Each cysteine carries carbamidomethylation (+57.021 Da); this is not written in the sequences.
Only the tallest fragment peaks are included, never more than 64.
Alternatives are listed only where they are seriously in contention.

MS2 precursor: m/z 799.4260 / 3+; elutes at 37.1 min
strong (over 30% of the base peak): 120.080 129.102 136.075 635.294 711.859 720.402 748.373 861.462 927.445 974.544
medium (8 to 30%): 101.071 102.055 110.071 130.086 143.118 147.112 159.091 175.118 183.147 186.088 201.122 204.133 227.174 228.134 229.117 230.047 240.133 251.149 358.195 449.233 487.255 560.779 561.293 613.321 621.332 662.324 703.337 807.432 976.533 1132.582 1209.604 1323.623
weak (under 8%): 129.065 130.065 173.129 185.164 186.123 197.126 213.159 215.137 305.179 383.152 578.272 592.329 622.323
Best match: HLIEQVSTTEANVLILGESGTGK (99%)
Mods: none
Mass error: -1.4 ppm
Explained intensity: 63%
Bonds covered: 15 of 22
Protein match: Sigma-54 dependent transcriptional activator (VC_2137, Q9KQ66)
Taxon: Vibrio cholerae
Neutral mass: 2395.256 Da
Residues the ladder does not order: H1-L2, I3-Q5, T8-A11, S19-G20
Peaks accounted for:
mz,ion
147.112,y1
204.133,y2
305.179,y3
449.233,y5
578.272,y6
635.294,y7
748.373,y8
861.462,y9
974.544,y10
251.149,b2
621.332,b5
720.402,b6
807.432,b7
1209.604,b11
662.324,b12++
711.859,b13++
129.102,y1-H2O
130.086,y1-NH3
186.123,y2-H2O
560.779,b10-H2O++
185.164,internal-VL-CO
186.088,internal-AN
213.159,internal-VL
227.174,internal-LI
228.134,internal-QV
101.071,Imm-Q
102.055,Imm-E
110.071,Imm-H

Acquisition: In terms of species, the sample is from Vibrio cholerae O1 biovar El Tor str. N16961. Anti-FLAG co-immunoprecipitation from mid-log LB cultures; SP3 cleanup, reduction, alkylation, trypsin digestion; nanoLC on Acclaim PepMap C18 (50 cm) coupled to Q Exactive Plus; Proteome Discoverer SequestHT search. Recorded for this sample: material: cell lysate immunoprecipitate; genotype: wild type with SPA-tagged vcdP over-expression plasmid; treatment: anti-FLAG pull-down; medium: LB; time: mid-log phase. Proteolysis was carried out with trypsin. Fragment spectra were generated by HCD and measured on Q Exactive Plus.